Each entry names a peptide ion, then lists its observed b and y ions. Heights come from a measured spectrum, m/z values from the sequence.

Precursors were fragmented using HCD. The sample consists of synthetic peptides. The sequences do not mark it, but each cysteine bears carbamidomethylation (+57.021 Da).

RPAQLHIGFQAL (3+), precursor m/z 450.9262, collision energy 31
437.256 , 100 = b8(2+)
352.204 , 97 = b6(2+)
132.102 , 56 = y1
510.791 , 49 = b9(2+)
703.400 , 48 = b6
574.820 , 48 = b10(2+)
408.746 , 33 = b7(2+)
566.341 , 31 = b5
203.139 , 18 = y2
1020.574 , 11 = b9
816.484 , 10 = b7
873.505 , 6 = b8
610.338 , 5 = b11(2+)
453.257 , 5 = b4

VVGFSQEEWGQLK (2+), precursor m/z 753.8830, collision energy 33
1308.622 , 100 = y11
199.144 , 81 = b2
1104.532 , 81 = y9
256.166 , 72 = b3
445.277 , 70 = y4
631.356 , 67 = y5
889.441 , 52 = y7
760.399 , 43 = y6
260.197 , 26 = y2
147.113 , 21 = y1
1017.500 , 21 = y8
1251.600 , 13 = y10
388.255 , 10 = y3
1407.690 , 5 = y12
552.770 , 4 = y9(2+)
876.410 , 3 = b8
509.254 , 3 = y8(2+)
403.234 , 2 = b4
626.304 , 2 = y10(2+)
704.349 , 2 = y12(2+)

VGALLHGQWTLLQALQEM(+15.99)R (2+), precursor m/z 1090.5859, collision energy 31
591.361 , 100 = b6
863.938 , 82 = y14(2+)
776.441 , 60 = b8
1589.810 , 58 = y13
341.218 , 42 = b4
228.134 , 41 = b3
648.383 , 36 = b7
1404.730 , 35 = y11
175.119 , 31 = y1
1289.736 , 30 = b12
1218.651 , 29 = y10
962.521 , 29 = b9
891.435 , 25 = y7
1117.603 , 22 = y9
763.377 , 21 = y6
920.480 , 20 = y15(2+)
579.255 , 20 = y4
1417.795 , 20 = b13
322.154 , 19 = y2
1004.519 , 19 = y8
454.302 , 19 = b5
1041.052 , 10 = y18(2+)
1726.869 , 10 = y14
1063.568 , 10 = b10
1012.541 , 9 = y17(2+)
1488.832 , 9 = b14
1176.652 , 9 = b11
1532.789 , 8 = y12
1601.916 , 7 = b15
692.340 , 7 = y5

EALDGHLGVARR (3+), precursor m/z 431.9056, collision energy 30
490.773 , 100 = y9(2+)
433.259 , 93 = y8(2+)
547.315 , 47 = y10(2+)
404.749 , 12 = y7(2+)
336.219 , 12 = y6(2+)
175.119 , 12 = y1
582.833 , 12 = y11(2+)
279.677 , 9 = y5(2+)
201.087 , 7 = b2
558.347 , 4 = y5
671.431 , 2 = y6
560.299 , 2 = b11(2+)

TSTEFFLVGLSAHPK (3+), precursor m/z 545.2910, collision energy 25
709.399 , 100 = y7
723.393 , 75 = y13(2+)
539.294 , 72 = y5
189.087 , 33 = b2
608.348 , 32 = y11(2+)
808.468 , 25 = y8
766.909 , 24 = y14(2+)
652.378 , 22 = y6
244.166 , 22 = y2
355.203 , 20 = y7(2+)
672.869 , 20 = y12(2+)
404.737 , 17 = y8(2+)
147.113 , 16 = y1
534.814 , 15 = y10(2+)
826.398 , 14 = b7
452.262 , 11 = y4
713.314 , 11 = b6
191.116 , 8 = y3(2+)
921.552 , 8 = y9
270.150 , 7 = y5(2+)
461.279 , 6 = y9(2+)
326.692 , 6 = y6(2+)
381.224 , 5 = y3

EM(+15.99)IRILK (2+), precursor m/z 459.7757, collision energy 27
147.113 , 100 = y1
772.439 , 77 = b6
642.466 , 61 = y5
659.354 , 41 = b5
260.197 , 29 = y2
529.382 , 28 = y4
395.254 , 26 = y6(2+)
546.270 , 14 = b4
330.181 , 13 = b5(2+)
277.085 , 12 = b2
373.281 , 10 = y3
789.502 , 6 = y6
273.639 , 2 = b4(2+)
321.737 , 2 = y5(2+)
386.723 , 1 = b6(2+)

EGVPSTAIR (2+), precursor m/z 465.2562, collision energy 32
644.373 , 100 = y6
322.690 , 49 = y6(2+)
547.320 , 30 = y5
187.071 , 28 = b2
460.288 , 14 = y4
175.119 , 5 = y1
359.240 , 4 = y3
286.140 , 4 = b3
800.462 , 2 = y8
288.203 , 1 = y2
743.441 , 1 = y7
372.224 , 1 = y7(2+)
383.193 , 1 = b4

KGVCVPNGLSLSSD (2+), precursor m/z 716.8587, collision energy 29
544.291 , 100 = b5
221.077 , 65 = y2
925.492 , 60 = b9
1012.524 , 58 = b10
1125.609 , 47 = b11
308.109 , 45 = y3
889.426 , 40 = y9
812.408 , 34 = b8
506.766 , 32 = b10(2+)
1212.641 , 17 = b12
463.250 , 17 = b9(2+)
406.708 , 15 = b8(2+)
755.387 , 14 = b7
134.045 , 12 = y1
445.223 , 12 = b4
606.824 , 12 = b12(2+)
421.193 , 9 = y4
285.192 , 8 = b3
508.225 , 8 = y5
641.344 , 5 = b6

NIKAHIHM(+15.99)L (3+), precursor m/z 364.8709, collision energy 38
416.196 , 100 = y3
279.137 , 65 = y2
132.102 , 36 = y1
677.409 , 31 = b6
564.325 , 29 = b5
433.239 , 28 = y7(2+)
529.280 , 20 = y4
228.134 , 18 = b2
737.376 , 18 = y6
427.266 , 16 = b4
333.673 , 11 = y5(2+)
339.208 , 9 = b6(2+)
865.471 , 8 = y7

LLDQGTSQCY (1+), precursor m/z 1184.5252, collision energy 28
342.112 , 100 = y2
628.330 , 47 = b6
470.170 , 34 = y3
557.202 , 31 = y4
1003.451 , 31 = b9
958.357 , 28 = y8
470.261 , 22 = b4
527.282 , 22 = b5
658.250 , 21 = y5
715.362 , 20 = b7
227.175 , 18 = b2
342.202 , 16 = b3
1071.441 , 8 = y9
182.081 , 6 = y1

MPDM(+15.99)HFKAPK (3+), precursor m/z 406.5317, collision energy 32
244.166 , 100 = y2
147.113 , 38 = y1
543.774 , 37 = y9(2+)
315.203 , 35 = y3
495.247 , 23 = y8(2+)
590.366 , 21 = y5
727.425 , 17 = y6
437.734 , 17 = y7(2+)
443.298 , 12 = y4
364.216 , 9 = y6(2+)
989.487 , 4 = y8
295.687 , 2 = y5(2+)

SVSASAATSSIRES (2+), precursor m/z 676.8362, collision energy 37
850.427 , 100 = y8
779.389 , 91 = y7
1008.496 , 88 = y10
187.108 , 88 = b2
1166.565 , 75 = y12
921.464 , 70 = y9
678.342 , 55 = y6
274.140 , 33 = b3
1079.533 , 30 = y11
591.310 , 27 = y5
391.194 , 19 = y3
504.278 , 13 = y4
345.177 , 5 = b4
762.363 , 3 = b9
503.246 , 3 = b6
432.209 , 2 = b5
574.283 , 2 = b7
106.050 , 2 = y1
235.092 , 1 = y2

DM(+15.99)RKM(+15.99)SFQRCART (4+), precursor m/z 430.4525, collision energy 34
513.251 , 100 = y8(2+)
469.735 , 41 = y7(2+)
486.247 , 32 = y11(3+)
396.201 , 31 = y6(2+)
120.066 , 30 = y1
507.234 , 10 = y4
535.259 , 9 = y12(3+)
586.769 , 9 = y9(2+)
547.266 , 8 = b4
347.204 , 8 = y3
332.171 , 6 = y5(2+)
276.167 , 5 = y2
434.213 , 4 = y10(3+)
274.136 , 3 = b4(2+)
650.816 , 3 = y10(2+)
263.070 , 2 = b2
342.503 , 2 = y8(3+)
254.121 , 1 = y4(2+)